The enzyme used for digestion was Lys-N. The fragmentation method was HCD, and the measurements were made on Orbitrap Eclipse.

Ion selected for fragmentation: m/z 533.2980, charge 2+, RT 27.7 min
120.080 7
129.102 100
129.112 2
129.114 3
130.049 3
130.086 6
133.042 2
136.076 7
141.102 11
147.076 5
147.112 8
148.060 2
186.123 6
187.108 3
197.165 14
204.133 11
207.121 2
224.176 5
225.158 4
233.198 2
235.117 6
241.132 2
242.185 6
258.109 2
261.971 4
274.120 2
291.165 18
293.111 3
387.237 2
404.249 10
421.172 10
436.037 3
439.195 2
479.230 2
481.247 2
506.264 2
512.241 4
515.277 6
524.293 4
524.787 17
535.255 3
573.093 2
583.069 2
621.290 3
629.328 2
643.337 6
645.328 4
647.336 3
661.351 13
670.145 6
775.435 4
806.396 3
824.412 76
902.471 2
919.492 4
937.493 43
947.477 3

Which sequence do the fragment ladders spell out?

The precursor appears at m/z 533.2980 with charge 2+; its neutral mass is 1064.581 Da.

Series: y; read from: C-terminus; start: water plus a proton (19.018):
y1 147.112: +128.094 = K
y2 204.133: +57.021 = G
y3 291.165: +87.032 = S
y4 404.249: +113.084 = L/I
y6 661.351: +257.102 = a gap, perhaps A + W, or C(+57.02) + P, or E + Q
y7 824.412: +163.061 = Y
y8 937.493: +113.081 = L/I
Difference between MH+ and the last y ion: 128.10 = K

b series, N-terminal residue first, counted from a proton (1.007):
b2 242.185: +241.178 = a gap, perhaps K + L/I
b? 775.435: +533.250 = a gap that this step does not resolve
b? 919.492: +144.057 = a gap, perhaps G + S
Remaining mass between the last b ion and MH+ - H2O: 128.09 = K

These singly charged ions give only part of the sequence: KLY[257.102]LSGK. L = Leu or Ile.

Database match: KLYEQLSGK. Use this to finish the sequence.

257.102 Da is EQ, whose residues add up to 257.101.
Its calculated mass is 1064.587 Da, and the precursor gives 1064.581.

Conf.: almost certain, 99%
Peak labels:
y1-H2O	129.10
y7	824.41
y8	937.49
y3	291.17
p-NH3²⁺	524.79
y6	661.35
y2	204.13
y4	404.25
int YEQ	421.17
y1	147.11
Imm-Y	136.08
b2	242.19
y2-H2O	186.12
y5-NH3	515.28
y1-NH3	130.09
y6-H2O	643.34
b2-H2O	224.18
p-H2O²⁺	524.29
b8	919.49
b2-NH3	225.16
b5-NH3	645.33
b6	775.44
int YE	293.11
y2-NH3	187.11
y7-H2O	806.40
b3-H2O	387.24
int EQ	258.11